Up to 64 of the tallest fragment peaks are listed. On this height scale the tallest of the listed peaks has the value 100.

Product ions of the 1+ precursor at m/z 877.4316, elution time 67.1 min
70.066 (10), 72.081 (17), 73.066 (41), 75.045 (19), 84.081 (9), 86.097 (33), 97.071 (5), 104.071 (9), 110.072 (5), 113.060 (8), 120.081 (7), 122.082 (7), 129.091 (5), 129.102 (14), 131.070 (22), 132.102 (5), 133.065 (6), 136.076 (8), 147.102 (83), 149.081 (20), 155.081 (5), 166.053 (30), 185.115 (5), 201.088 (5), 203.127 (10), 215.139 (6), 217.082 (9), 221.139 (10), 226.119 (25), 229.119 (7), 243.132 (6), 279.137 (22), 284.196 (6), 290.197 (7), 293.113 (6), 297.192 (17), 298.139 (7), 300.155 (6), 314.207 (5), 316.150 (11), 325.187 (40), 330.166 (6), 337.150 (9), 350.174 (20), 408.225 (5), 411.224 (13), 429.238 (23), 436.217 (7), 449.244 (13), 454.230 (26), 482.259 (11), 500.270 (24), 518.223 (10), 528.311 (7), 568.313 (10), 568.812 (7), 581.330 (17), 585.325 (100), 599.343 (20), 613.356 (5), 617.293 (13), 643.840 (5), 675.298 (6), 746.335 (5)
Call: YEPGAVEL
P(correct): 95%
Competing matches: -
PTMs: none; Molecular formula: C40H60N8O14; Theoretical neutral mass: 876.4229 Da; Precursor mass error: +1.6 ppm; Bond coverage: 4 of 7; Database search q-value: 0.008; From protein: Trimeric intracellular cation channel type A (TMEM38A, Q9H6F2); Precursor neutral mass: 876.424 Da; Residues whose order the peaks leave open: Y1-E2, P3-A5
Peak assignments: y1 at 132.102; y6 at 585.325; b2 at 293.113; b5 at 518.223; b6 at 617.293; b7 at 746.335; y2-H2O at 243.132; PGA internal at 226.119; AVE internal at 300.155; PGAV internal at 325.187; PGAVE internal at 454.230; imm(P) at 70.066; imm(V) at 72.081; imm(L/I) at 86.097; imm(Y) at 136.076

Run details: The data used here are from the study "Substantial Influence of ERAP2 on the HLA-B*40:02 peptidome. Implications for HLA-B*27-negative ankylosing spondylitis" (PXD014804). Sample: Homo sapiens. The sample: strain: HMy2.C1R transfected with HLA-B*40:02; material: B lymphoblastoid cells; extract: HLA class I-bound peptides (W6/32 immunoaffinity, acid elution). The samples were not digested with a protease. Fragmentation by HCD; spectra measured on Q Exactive.